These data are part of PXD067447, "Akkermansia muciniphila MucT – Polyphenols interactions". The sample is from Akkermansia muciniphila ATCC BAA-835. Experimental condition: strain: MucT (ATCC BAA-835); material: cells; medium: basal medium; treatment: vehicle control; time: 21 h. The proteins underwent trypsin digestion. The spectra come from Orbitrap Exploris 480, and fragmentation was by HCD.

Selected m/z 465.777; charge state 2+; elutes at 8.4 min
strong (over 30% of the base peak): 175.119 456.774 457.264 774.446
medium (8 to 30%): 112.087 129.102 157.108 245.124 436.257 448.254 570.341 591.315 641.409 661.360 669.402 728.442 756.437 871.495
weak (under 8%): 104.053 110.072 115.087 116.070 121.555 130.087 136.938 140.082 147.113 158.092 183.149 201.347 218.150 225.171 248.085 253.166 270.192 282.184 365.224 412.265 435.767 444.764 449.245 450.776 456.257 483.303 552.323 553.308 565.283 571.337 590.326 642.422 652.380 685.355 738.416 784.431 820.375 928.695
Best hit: RLAAASVSR - almost certain
Calculated mass: 929.5407 Da; Explained intensity: 71%; Cleavages seen: 8 of 8; Protein: RNA helicase (Amuc_0808, B2UQA6); Organism: Akkermansia muciniphila; Neutral mass: 929.539 Da; Order not shown by the fragments: none
Annotated peaks: y1 175.119, y4 448.254, y6 590.326, y7 661.360, y8 774.446, b2 270.192, b4 412.265, b5 483.303, b6 570.341, b7 669.402, b8 756.437, y1-18 157.108, y1-17 158.092, y2-17 245.124, b2-17 253.166, b6-18 552.323, b6-17 553.308, b7-17 652.380, b8-18 738.416, a7 641.409, a8 728.442, precursor-18^2 456.774, precursor-17^2 457.264, imm. R-17 112.087